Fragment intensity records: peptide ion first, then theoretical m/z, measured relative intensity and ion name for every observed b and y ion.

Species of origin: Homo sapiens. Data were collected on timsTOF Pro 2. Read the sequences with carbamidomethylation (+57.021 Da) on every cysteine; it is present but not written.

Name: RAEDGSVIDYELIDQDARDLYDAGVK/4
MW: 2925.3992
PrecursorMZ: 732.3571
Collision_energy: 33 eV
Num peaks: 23
374.240 317 y4
414.714 705 b8 2+
472.215 964 b4
472.228 129 b9 2+
529.237 259 b5
554.293 259 y10 2+
616.269 564 b6
618.281 705 b11 2+
674.823 999 b12 2+
675.836 964 y12 2+
715.337 505 b7
733.350 940 y13 2+
765.414 317 y7
789.892 129 y14 2+
828.421 282 b8
846.434 552 y15 2+
910.955 470 y16 2+
943.448 129 b9
992.487 247 y17 2+
1050.000 705 y18 2+
1106.511 282 b10
1106.542 129 y19 2+
1235.554 458 b11

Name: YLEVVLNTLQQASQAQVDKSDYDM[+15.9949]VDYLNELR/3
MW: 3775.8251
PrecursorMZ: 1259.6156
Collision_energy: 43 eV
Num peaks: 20
644.373 324 y5
717.418 135 b6
888.909 175 y14 2+
922.463 918 y7
932.509 580 b8
1021.531 391 y8
1168.567 270 y9
1173.651 149 b10
1203.050 797 y20 2+
1247.627 999 b22 2+
1302.598 378 y22 2+
1372.747 283 b12
1378.658 135 b24 2+
1428.192 472 b25 2+
1473.693 297 y25 2+
1530.714 175 y26 2+
1587.256 580 y27 2+
1623.779 567 b28 2+
1636.791 270 y28 2+
1686.325 324 y29 2+

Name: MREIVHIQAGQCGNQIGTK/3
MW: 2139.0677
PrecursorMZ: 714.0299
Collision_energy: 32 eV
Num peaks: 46
248.160 27 y2
288.149 62 b2
305.182 137 y3
383.705 785 b6 2+
417.191 40 b3
418.266 205 y4
439.213 264 y8 2+
440.247 414 b7 2+
503.243 31 y9 2+
504.276 999 b8 2+
530.276 108 b4
531.753 90 y10 2+
539.795 455 b9 2+
546.325 124 y5
567.272 115 y11 2+
568.306 186 b10 2+
629.344 591 b5
631.301 87 y12 2+
632.335 238 b11 2+
660.367 146 y6
687.843 133 y13 2+
712.350 115 b12 2+
717.389 289 y7
740.861 92 b13 2+
756.373 245 y14 2+
766.403 568 b6
797.883 126 b14 2+
805.907 61 y15 2+
861.912 143 b15 2+
862.449 36 y16 2+
877.420 156 y8
879.487 116 b7
918.454 60 b16 2+
926.970 103 y17 2+
946.965 103 b17 2+
997.488 40 b18 2+
1005.478 76 y9
1007.545 98 b8
1062.500 369 y10
1078.583 44 b9
1133.537 275 y11
1135.604 14 b10
1261.595 95 y12
1263.663 103 b11
1374.679 13 y13
1480.715 14 b13

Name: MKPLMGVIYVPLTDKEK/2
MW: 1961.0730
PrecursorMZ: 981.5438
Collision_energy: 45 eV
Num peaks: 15
404.250 612 y3
470.280 637 b4
601.320 312 b5
620.325 137 y5
658.341 487 b6
757.410 287 b7
830.462 500 y7
870.494 999 b8
929.530 300 y8
1033.557 150 b9
1092.594 262 y9
1132.626 599 b10
1205.678 412 y10
1304.746 137 y11
1361.767 125 y12

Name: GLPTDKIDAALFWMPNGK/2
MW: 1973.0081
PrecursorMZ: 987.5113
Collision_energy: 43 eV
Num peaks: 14
318.177 468 y3
415.230 562 y4
484.240 135 b5
546.270 437 y5
725.419 999 b7
732.350 219 y6
840.446 104 b8
879.418 468 y7
982.520 302 b10
992.502 250 y8
1063.539 114 y9
1242.673 364 b12
1428.752 395 b13
1559.793 104 b14

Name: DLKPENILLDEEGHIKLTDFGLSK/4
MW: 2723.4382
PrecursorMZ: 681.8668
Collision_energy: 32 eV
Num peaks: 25
234.145 786 y2
349.179 426 b6 2+
404.250 426 y4
405.721 213 b7 2+
504.790 369 y9 2+
551.319 999 y5
561.332 303 y10 2+
583.309 418 b5
629.861 237 y11 2+
658.372 819 y12 2+
666.346 90 y6
697.352 720 b6
722.893 704 y13 2+
767.393 393 y7
787.415 90 y14 2+
810.436 393 b7
844.928 328 y15 2+
880.477 279 y8
901.470 573 y16 2+
923.520 106 b8
958.012 237 y17 2+
1008.572 131 y9
1121.656 434 y10
1258.715 90 y11
1315.737 254 y12

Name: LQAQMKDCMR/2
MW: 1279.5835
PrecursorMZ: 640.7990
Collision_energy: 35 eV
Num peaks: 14
242.150 154 b2
306.159 182 y2
313.187 518 b3
441.246 114 b4
466.190 400 y3
572.286 291 b5
581.217 999 y4
700.381 472 b6
709.312 309 y5
815.408 95 b7
840.352 390 y6
968.411 277 y7
1039.448 363 y8
1167.507 114 y9

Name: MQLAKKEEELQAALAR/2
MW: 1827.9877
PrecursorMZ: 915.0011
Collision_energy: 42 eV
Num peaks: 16
260.106 521 b2
373.190 500 b3
444.228 630 b4
501.314 586 y5
572.323 912 b5
700.417 999 b6
742.457 630 y7
829.460 586 b7
871.500 673 y8
1087.545 217 b9
1129.585 586 y10
1257.680 673 y11
1328.688 760 b11
1385.775 478 y12
1456.812 239 y13
1470.762 239 b13

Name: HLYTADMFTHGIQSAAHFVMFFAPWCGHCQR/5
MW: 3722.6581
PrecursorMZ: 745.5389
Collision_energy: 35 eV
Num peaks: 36
251.150 52 b2
303.178 266 y2
329.148 139 y5 2+
409.163 234 y6 2+
414.214 230 b3
463.208 392 y3
490.221 87 b8 2+
502.203 135 y7 2+
540.745 281 b9 2+
550.729 999 y8 2+
586.248 337 y9 2+
600.267 178 y4
609.274 218 b10 2+
637.785 214 b11 2+
657.289 246 y5
659.782 87 y10 2+
694.327 285 b12 2+
701.325 135 b6
733.316 210 y11 2+
758.356 159 b13 2+
798.836 147 y12 2+
817.319 214 y6
832.366 238 b7
837.391 380 b15 2+
872.909 254 b16 2+
941.439 52 b17 2+
990.434 91 y15 2+
1003.398 40 y7
1064.507 159 b19 2+
1080.482 83 b9
1100.451 258 y8
1171.488 174 y9
1318.557 40 y10
1465.625 95 y11
1596.666 48 y12
1602.737 79 b14

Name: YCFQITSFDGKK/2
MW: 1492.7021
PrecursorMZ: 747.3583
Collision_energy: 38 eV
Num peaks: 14
324.101 999 b2
332.229 584 y3
447.256 232 y4
471.170 584 b3
594.325 220 y5
599.228 132 b4
681.357 572 y6
712.312 182 b5
782.404 855 y7
813.360 82 b6
895.488 911 y8
1023.547 270 y9
1170.615 547 y10
1330.646 88 y11